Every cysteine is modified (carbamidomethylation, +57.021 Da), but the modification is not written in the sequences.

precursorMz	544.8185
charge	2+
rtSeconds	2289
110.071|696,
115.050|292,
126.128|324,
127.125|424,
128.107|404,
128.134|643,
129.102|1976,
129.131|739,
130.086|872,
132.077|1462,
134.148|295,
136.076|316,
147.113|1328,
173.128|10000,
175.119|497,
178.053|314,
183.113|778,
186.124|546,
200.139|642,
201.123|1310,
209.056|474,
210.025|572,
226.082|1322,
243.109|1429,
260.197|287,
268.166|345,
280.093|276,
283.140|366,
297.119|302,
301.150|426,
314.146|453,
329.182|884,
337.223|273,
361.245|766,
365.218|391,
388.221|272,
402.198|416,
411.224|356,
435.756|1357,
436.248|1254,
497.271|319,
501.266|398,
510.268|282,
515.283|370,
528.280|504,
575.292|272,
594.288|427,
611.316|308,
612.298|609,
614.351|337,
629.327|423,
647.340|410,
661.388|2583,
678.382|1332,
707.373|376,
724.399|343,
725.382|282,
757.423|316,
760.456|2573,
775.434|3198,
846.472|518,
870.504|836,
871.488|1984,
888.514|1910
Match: SIQVDGKTIK (prob. 99%)
Error: -1.2 ppm | Matched intensity: 57% | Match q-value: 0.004 | Residues the ladder does not order: S1-I2, D5-K7
Peak labels:
y1 +K	147.113
y2 +I	260.197
y3 +T	361.245
y6 +DGK	661.388
y7 +V	760.456
y8 +Q	888.514
b2 +SI	201.123
b3 +Q	329.182
y1-H2O	129.102
y1-NH3	130.086
y8-H2O	870.504
y8-NH3	871.488
y8-H2O++	435.756
y8-NH3++	436.248
b2-H2O	183.113
b4-NH3	411.224
a2	173.128
internal GK	186.124
internal DGK	301.150
internal DGKT	402.198

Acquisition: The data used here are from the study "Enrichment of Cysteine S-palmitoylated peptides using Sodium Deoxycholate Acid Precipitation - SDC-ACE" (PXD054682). The study's record names Acyrthosiphon pisum and Mus musculus. Recorded for this sample: material: tissue membrane protein fraction (pooled TMT mix of six tissues); tmt channels: kidney, heart, brain, liver, brown adipose tissue, white adipose tissue (2 replicates each), tissue mixture; extract: SDC-ACE enriched de-palmitoylated peptides; method: TMTpro labelling, high pH RP fractionation, Orbitrap Exploris 480, HCD; fraction: high pH fraction 02. Proteins were proteolysed with trypsin. Fragmentation = HCD.